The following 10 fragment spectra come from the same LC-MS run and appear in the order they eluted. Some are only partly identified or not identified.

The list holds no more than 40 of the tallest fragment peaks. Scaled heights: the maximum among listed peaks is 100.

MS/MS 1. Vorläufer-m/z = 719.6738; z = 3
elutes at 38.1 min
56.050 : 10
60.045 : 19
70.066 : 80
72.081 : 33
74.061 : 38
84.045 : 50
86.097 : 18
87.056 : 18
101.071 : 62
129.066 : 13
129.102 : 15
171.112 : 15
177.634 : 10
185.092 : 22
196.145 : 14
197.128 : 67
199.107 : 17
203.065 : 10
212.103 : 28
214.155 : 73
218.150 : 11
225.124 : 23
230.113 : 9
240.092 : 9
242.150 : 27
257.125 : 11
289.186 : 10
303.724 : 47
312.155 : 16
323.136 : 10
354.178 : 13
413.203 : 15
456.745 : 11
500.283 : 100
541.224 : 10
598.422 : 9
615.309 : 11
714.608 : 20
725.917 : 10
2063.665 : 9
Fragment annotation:
* 74.061 = y(1)++ +K
* 218.150 = y(2) +A
* 289.186 = y(3) +A
* 500.283 = y(5) +PN
* 615.309 = y(6) +D
* 456.745 = y(9)++ +PTV
* 242.150 = b(2) +QI
* 129.102 = y(1)-H2O
* 225.124 = b(2)-NH3
* 312.155 = b(3)-NH3
* 541.224 = b(5)-H2O
* 101.071 = a(1)
* 214.155 = a(2)
* 171.112 = int. TP-CO
* 199.107 = int. TP
* 203.065 = int. SD
* 212.103 = int. PN
* 230.113 = int. QT
* 257.125 = int. QQ
* 354.178 = int. PNAA
* 413.203 = int. PTVD
* 60.045 = Imm-S
* 70.066 = Imm-P
* 72.081 = Imm-V
* 84.045 = Imm-Q-NH3
* 86.097 = Imm-L/I
* 87.056 = Imm-N
Possible peptides: {"QISDDNNQQTTPTVDPNAAK": "fairly high"}
Mods: none; Molecular formula: C87H141N27O37; Precursor error: +0.6 ppm

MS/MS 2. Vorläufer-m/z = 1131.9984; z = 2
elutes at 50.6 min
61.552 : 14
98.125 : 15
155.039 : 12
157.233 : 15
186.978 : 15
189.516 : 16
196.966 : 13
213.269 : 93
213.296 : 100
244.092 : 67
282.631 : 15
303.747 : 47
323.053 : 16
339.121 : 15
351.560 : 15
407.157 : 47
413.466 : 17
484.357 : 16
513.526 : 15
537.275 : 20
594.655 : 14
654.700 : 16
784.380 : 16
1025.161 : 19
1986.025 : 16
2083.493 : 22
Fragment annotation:
* 537.275 = y(4)
* 244.092 = b(2) +DQ
* 407.157 = b(3) +Y
Possible peptides: {"DQYLASAANDTSNPYDQAYR": "low"}

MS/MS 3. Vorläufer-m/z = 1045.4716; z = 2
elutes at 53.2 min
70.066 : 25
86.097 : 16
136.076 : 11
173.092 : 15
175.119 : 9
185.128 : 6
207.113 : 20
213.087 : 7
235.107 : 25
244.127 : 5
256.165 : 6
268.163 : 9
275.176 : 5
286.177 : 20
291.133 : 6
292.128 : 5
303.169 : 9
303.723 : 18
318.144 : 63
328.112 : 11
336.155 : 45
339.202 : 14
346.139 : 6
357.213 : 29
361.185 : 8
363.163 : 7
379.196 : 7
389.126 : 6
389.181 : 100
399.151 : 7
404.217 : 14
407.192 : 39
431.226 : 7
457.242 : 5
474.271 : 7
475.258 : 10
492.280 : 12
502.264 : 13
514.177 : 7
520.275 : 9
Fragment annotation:
* 175.119 = y(1) +R
* 235.107 = b(2) +AY
* 336.155 = b(3) +T
* 407.192 = b(4) +A
* 520.275 = b(5) +L
* 318.144 = b(3)-H2O
* 389.181 = b(4)-H2O
* 502.264 = b(5)-H2O
* 207.113 = a(2)
* 379.196 = a(4)
* 492.280 = a(5)
* 173.092 = int. TA
* 185.128 = int. AL
* 213.087 = int. PD
* 268.163 = int. TAL-H2O
* 286.177 = int. TAL
* 328.112 = int. PDD
* 399.151 = int. PDDA
* 514.177 = int. PDDAD
* 70.066 = Imm-P
* 86.097 = Imm-L/I
* 136.076 = Imm-Y
Possible peptides: {"AYTALPDDADADTYM[+15.9949]ATIR": "fairly high"}
Mods: oxidation on M15; Molecular formula: C89H136N22O34S; Precursor error: -1.1 ppm

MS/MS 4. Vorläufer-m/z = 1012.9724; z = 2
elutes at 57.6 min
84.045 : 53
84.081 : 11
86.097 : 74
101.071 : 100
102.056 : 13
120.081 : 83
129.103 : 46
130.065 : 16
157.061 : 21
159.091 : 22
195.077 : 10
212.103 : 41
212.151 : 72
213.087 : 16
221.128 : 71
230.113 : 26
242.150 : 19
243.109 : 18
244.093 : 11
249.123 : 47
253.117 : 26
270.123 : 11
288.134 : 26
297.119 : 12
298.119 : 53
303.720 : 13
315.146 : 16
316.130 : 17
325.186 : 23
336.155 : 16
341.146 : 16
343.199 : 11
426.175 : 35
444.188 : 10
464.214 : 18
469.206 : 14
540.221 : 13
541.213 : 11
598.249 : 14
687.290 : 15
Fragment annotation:
* 253.117 = y(2) +FS
* 316.130 = b(2) +EW
* 444.188 = b(3) +Q
* 336.155 = y(3)-H2O
* 464.214 = y(4)-H2O
* 298.119 = b(2)-H2O
* 426.175 = b(3)-H2O
* 540.221 = b(4)-H2O
* 541.213 = b(4)-NH3
* 687.290 = b(5)-H2O
* 102.056 = a(1)
* 288.134 = a(2)
* 325.186 = int. LQT-H2O
* 341.146 = int. PQD
* 343.199 = int. LQT
* 469.206 = int. PQDQ
* 598.249 = int. PQDQE
* 84.045 = Imm-E-H2O
* 84.081 = Imm-K-NH3
* 86.097 = Imm-L/I
* 101.071 = Imm-Q
* 120.081 = Imm-F
* 159.091 = Imm-W
Possible peptides: {"EWQNFKPQDQELQTFS": "low"}

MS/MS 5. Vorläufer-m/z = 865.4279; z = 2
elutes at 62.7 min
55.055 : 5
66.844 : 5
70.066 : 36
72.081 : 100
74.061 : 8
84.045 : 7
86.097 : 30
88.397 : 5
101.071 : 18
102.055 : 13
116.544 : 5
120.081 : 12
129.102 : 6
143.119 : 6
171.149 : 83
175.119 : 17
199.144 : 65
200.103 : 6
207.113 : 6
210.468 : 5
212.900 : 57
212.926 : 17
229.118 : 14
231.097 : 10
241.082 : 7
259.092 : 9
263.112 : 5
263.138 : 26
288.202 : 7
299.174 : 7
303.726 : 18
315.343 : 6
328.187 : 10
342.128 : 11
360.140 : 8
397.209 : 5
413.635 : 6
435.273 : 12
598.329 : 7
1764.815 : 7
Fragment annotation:
* 175.119 = y(1) +R
* 288.202 = y(2) +I
* 435.273 = y(3) +F
* 598.329 = y(4) +Y
* 199.144 = b(2) +VV
* 328.187 = b(3) +E
* 171.149 = a(2)
* 229.118 = int. VE
* 231.097 = int. ET
* 241.082 = int. EE-H2O
* 259.092 = int. EE
* 342.128 = int. EET-H2O
* 360.140 = int. EET
* 72.081 = Imm-V
* 74.061 = Imm-T
* 84.045 = Imm-E-H2O
* 86.097 = Imm-L/I
* 102.055 = Imm-E
* 120.081 = Imm-F
Possible peptides: {"VVEETTDINMYFIR": "fairly high"}
Mods: none; Molecular formula: C77H120N18O25S; Precursor error: +1.1 ppm

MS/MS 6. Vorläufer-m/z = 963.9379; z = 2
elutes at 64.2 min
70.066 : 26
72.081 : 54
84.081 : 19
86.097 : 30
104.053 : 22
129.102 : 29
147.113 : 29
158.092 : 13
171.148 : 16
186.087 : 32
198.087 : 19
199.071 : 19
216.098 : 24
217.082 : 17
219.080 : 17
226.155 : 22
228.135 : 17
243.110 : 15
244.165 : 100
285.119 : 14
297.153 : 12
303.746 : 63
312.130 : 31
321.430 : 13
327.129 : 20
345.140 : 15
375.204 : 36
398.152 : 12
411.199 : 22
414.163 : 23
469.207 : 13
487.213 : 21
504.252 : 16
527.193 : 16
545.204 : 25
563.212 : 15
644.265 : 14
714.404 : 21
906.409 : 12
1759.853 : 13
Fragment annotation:
* 147.113 = y(1) +K
* 244.165 = y(2) +P
* 375.204 = y(3) +M
* 504.252 = y(4) +E
* 216.098 = b(3) +AGS
* 345.140 = b(4) +E
* 563.212 = b(6) +SM
* 129.102 = y(1)-H2O
* 226.155 = y(2)-H2O
* 198.087 = b(3)-H2O
* 327.129 = b(4)-H2O
* 414.163 = b(5)-H2O
* 545.204 = b(6)-H2O
* 644.265 = b(7)-H2O
* 199.071 = int. SE-H2O
* 217.082 = int. SE
* 219.080 = int. SM
* 228.135 = int. VQ
* 70.066 = Imm-P
* 72.081 = Imm-V
* 84.081 = Imm-K-NH3
* 86.097 = Imm-L/I
* 104.053 = Imm-M
Possible peptides: {"AGSESMVQFLNMQEMPK": "fairly high"}
Mods: none; Molecular formula: C81H131N21O27S3; Precursor error: -3.8 ppm

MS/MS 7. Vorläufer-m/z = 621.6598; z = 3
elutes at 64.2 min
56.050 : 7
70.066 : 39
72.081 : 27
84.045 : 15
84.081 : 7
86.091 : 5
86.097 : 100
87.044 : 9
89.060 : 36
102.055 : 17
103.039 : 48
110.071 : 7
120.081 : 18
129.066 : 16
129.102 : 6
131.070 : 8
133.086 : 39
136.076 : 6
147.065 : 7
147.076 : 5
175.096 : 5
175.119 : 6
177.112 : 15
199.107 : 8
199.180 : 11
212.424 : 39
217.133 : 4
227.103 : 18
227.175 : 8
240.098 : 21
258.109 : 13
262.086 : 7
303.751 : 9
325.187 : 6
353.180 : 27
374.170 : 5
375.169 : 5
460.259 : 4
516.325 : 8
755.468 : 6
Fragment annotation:
* 175.119 = y(1) +R
* 516.325 = y(4) +KVN
* 258.109 = b(2) +EQ
* 240.098 = b(2)-H2O
* 353.180 = b(3)-H2O
* 102.055 = a(1)
* 199.107 = int. PE-CO
* 199.180 = int. LI-CO
* 227.103 = int. PE
* 227.175 = int. LI
* 374.170 = int. FPE
* 70.066 = Imm-P
* 72.081 = Imm-V
* 84.045 = Imm-E-H2O
* 84.081 = Imm-K-NH3
* 86.097 = Imm-L/I
* 120.081 = Imm-F
Possible peptides: {"EQLIFPEIDFDKVNR": "low"}

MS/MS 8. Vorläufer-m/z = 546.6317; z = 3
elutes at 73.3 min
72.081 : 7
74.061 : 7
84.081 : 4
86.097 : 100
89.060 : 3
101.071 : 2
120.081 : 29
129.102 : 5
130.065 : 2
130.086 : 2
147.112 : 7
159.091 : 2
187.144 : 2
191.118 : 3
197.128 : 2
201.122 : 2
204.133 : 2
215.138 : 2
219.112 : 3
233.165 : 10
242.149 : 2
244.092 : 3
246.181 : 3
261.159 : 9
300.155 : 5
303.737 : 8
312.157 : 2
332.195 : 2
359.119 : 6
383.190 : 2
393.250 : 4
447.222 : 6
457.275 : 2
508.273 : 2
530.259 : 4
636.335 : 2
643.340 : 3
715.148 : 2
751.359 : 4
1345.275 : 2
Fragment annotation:
* 147.112 = y(1) +K
* 74.061 = y(1)++
* 246.181 = y(2) +V
* 393.250 = y(3) +F
* 197.128 = y(3)++
* 508.273 = y(4) +D
* 636.335 = y(5) +Q
* 751.359 = y(6) +D
* 261.159 = b(2) +FL
* 332.195 = b(3) +A
* 447.222 = b(4) +D
* 129.102 = y(1)-H2O
* 130.086 = y(1)-NH3
* 643.340 = b(6)-H2O
* 233.165 = a(2)
* 187.144 = int. IT-CO
* 215.138 = int. IT
* 244.092 = int. DQ
* 300.155 = int. LAD
* 359.119 = int. DQD
* 72.081 = Imm-V
* 84.081 = Imm-K-NH3
* 86.097 = Imm-L/I
* 101.071 = Imm-Q
* 120.081 = Imm-F
Possible peptides: {"FLADITLLDQDFVK": "high"}
Mods: none; Molecular formula: C77H120N16O23; Precursor error: +1.2 ppm

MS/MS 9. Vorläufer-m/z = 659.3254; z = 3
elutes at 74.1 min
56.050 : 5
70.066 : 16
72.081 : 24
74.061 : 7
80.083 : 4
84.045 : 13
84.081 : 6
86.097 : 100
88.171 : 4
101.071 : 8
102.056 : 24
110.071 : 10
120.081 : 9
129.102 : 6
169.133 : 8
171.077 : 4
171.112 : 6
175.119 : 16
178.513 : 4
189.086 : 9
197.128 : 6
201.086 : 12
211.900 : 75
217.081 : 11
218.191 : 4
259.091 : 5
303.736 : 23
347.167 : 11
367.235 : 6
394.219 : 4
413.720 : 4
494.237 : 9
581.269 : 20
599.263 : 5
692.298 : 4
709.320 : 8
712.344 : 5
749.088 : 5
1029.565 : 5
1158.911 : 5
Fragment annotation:
* 175.119 = y(1) +R
* 347.167 = y(3) +GD
* 494.237 = y(4) +F
* 581.269 = y(5) +S
* 709.320 = y(6) +Q
* 217.081 = b(2) +TD
* 599.263 = b(6)
* 712.344 = b(7) +L
* 692.298 = y(6)-NH3
* 74.061 = a(1)
* 189.086 = a(2)
* 169.133 = int. PV-CO
* 171.112 = int. GL
* 197.128 = int. PV
* 201.086 = int. AE
* 259.091 = int. EE
* 367.235 = int. PVGL
* 70.066 = Imm-P
* 72.081 = Imm-V
* 84.045 = Imm-E-H2O
* 86.097 = Imm-L/I
* 101.071 = Imm-Q
* 102.056 = Imm-E
* 120.081 = Imm-F
Possible peptides: {"TDEPVGLIAEELQSFGDR": "fairly high"}
Mods: none; Molecular formula: C85H134N22O32; Precursor error: +0.5 ppm

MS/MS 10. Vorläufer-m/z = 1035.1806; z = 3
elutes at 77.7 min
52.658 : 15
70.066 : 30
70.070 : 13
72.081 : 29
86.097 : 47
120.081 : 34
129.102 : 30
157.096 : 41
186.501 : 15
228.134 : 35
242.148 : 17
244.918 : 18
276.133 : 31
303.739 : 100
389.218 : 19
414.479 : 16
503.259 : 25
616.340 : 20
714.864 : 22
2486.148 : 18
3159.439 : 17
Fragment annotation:
* 157.096 = b(2) +GV
* 228.134 = b(3) +A
* 503.259 = b(6) +FGA
* 616.340 = b(7) +L
* 129.102 = a(2)
* 242.148 = int. GAL
* 276.133 = int. AFG
* 389.218 = int. FGAL
* 70.066 = Imm-P
* 72.081 = Imm-V
* 86.097 = Imm-L/I
* 120.081 = Imm-F
Possible peptides: {"GVAFGALFPDSPDTMHQVGEFALVDDLVR": "low"}

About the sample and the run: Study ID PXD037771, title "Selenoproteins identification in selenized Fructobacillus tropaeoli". Source species: Fructobacillus tropaeoli. Recorded for this sample: strain: CRL 2034; material: cell-free extract; medium: MRSf; time: 24 h growth; extract: size-exclusion chromatography selenium peak fraction, trypsin digest. Protein cleavage by trypsin. Instrument: Q Exactive HF (fragmentation by HCD).